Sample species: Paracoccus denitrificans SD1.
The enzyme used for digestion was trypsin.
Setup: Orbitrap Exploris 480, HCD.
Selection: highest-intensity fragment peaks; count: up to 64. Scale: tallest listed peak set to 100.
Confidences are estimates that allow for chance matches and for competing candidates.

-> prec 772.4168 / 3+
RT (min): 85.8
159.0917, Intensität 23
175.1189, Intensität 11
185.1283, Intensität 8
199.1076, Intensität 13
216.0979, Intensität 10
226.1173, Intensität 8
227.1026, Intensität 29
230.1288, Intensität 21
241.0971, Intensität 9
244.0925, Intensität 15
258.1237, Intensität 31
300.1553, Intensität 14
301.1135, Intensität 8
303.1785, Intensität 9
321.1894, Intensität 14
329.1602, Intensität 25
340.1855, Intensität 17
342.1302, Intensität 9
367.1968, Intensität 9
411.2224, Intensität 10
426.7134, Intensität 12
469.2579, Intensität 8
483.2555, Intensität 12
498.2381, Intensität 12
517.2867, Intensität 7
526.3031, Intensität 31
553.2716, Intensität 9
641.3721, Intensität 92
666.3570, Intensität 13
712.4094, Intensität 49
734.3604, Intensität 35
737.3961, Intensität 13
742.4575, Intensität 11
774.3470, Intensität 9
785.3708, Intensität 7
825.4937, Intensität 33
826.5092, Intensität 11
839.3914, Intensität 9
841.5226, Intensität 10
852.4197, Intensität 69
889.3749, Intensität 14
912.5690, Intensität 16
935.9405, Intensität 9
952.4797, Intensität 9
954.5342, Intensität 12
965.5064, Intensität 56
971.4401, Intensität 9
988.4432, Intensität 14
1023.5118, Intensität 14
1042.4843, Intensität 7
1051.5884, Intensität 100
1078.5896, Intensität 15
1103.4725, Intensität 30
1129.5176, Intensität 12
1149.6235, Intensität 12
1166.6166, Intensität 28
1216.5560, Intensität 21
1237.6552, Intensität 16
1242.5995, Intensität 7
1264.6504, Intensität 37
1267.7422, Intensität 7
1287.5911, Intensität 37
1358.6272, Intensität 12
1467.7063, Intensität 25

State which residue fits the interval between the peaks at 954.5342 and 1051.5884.
The residue matching the gap of 97.0542 is proline (P), residue mass 97.0528.

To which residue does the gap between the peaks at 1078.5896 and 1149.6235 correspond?
Gap: 71.0339 | Match: alanine (A) | Residue mass: 71.0371

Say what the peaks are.
ion	m/z
y_1 +R	175.1189
y_3 +GA	303.1785
y_6 +PQL	641.3721
y_6(2+)	321.1894
y_7 +A	712.4094
y_8 +L	825.4937
y_9 +E	954.5342
y_10 +P	1051.5884
y_10(2+)	526.3031
y_11 +D	1166.6166
y_12 +A	1237.6552
b_6	553.2716
b_7 +L	666.3570
b_8 +A	737.3961
b_9 +D	852.4197
b_9(2+)	426.7134
b_10 +I	965.5064
b_10(2+)	483.2555
b_11 +L	1078.5896
b_12 +A	1149.6235
b_13 +D	1264.6504
y_9-NH3(2+)	469.2579
int AL	185.1283
int PE-CO	199.1076
int SGA	216.0979
int PQ	226.1173
int PE	227.1026
int LAD	300.1553
int PEL	340.1855
int DPE	342.1302
int PELA	411.2224

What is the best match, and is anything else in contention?
- VTHSGALADILADPELAPQLGAR (confidence 99%)
Probably mixed in: WAALDVDFEMYGK (2+, m/z 772.86): b_2 258.1237, b_3 329.1602, y_3 367.1968, y_4 498.2381, y_6 774.3470, y_7 889.3749, y_8 988.4432, y_9 1103.4725, y_10 1216.5560, y_11 1287.5911, y_12 1358.6272